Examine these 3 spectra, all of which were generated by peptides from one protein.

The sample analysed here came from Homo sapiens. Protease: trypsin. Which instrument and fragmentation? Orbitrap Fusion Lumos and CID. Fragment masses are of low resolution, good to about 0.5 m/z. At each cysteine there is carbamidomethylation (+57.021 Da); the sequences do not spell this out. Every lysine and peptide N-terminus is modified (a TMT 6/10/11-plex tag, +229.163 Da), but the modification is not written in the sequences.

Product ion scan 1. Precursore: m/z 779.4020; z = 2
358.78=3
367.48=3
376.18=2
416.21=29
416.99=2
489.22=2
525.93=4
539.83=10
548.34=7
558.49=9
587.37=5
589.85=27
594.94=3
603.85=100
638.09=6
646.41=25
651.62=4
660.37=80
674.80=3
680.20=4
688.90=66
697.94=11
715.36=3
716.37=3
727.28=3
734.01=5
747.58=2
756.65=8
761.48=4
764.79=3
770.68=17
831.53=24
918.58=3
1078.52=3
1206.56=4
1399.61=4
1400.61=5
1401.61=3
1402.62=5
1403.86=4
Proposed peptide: KEDSCQLGY - 99%
Annotated peaks: 727.28 y6+, 587.37 b1+, 716.37 b2+, 831.53 b3+, 918.58 b4+, 1078.52 b5+, 539.83 b5++, 1206.56 b6+, 603.85 b6++, 660.37 b7++, 688.90 b8++, 770.68 parent-H2O++

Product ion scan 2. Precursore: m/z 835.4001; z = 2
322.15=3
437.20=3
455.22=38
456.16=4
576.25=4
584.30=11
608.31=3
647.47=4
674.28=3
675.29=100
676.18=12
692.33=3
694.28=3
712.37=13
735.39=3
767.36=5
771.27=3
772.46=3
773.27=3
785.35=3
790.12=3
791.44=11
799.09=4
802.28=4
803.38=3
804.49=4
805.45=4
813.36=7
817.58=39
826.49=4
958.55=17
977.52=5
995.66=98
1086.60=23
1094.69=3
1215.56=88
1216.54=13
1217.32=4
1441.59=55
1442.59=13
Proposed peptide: GECVPGEQEPEPI - 99%
Annotated peaks: 455.22 y4+, 584.30 y5+, 712.37 y6+, 995.66 y9+, 1094.69 y10+, 576.25 b3+, 675.29 b4+, 772.46 b5+, 958.55 b7+, 1086.60 b8+, 1215.56 b9+, 1441.59 b11+, 437.20 y4-H2O+, 694.28 y6-H2O+, 977.52 y9-H2O+, 647.47 a4+, 826.49 parent-H2O++, 456.16 y4+ 13C, 676.18 b4+ 13C, 1216.54 b9+ 13C, 1442.59 b11+ 13C

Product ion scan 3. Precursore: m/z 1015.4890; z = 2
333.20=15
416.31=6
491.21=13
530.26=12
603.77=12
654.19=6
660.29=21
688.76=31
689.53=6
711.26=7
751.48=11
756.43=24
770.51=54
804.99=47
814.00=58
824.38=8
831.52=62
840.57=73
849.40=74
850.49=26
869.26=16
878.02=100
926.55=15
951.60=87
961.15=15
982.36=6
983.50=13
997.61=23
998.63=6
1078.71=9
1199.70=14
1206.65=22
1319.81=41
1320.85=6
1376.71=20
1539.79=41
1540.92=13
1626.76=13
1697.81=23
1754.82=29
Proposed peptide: KEDSCQLGYSAGPC - 99%
Annotated peaks: 333.20 y3+, 491.21 y5+, 654.19 y6+, 711.26 y7+, 824.38 y8+, 1199.70 y11+, 831.52 b3+, 1078.71 b5+, 1206.65 b6+, 1319.81 b7+, 660.29 b7++, 1376.71 b8+, 1539.79 b9+, 770.51 b9++, 1626.76 b10+, 814.00 b10++, 1697.81 b11+, 849.40 b11++, 1754.82 b12+, 878.02 b12++, 926.55 b13++, 688.76 b8++ or a2+, 1320.85 b7+ 13C, 1540.92 b9+ 13C

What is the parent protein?
Protein AMBP (AMBP, P02760).

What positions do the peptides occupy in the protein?
GECVPGEQEPEPI (186-198), KEDSCQLGY (227-235), KEDSCQLGYSAGPC (227-240).

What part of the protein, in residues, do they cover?
Covered residues: 27/352 (8%).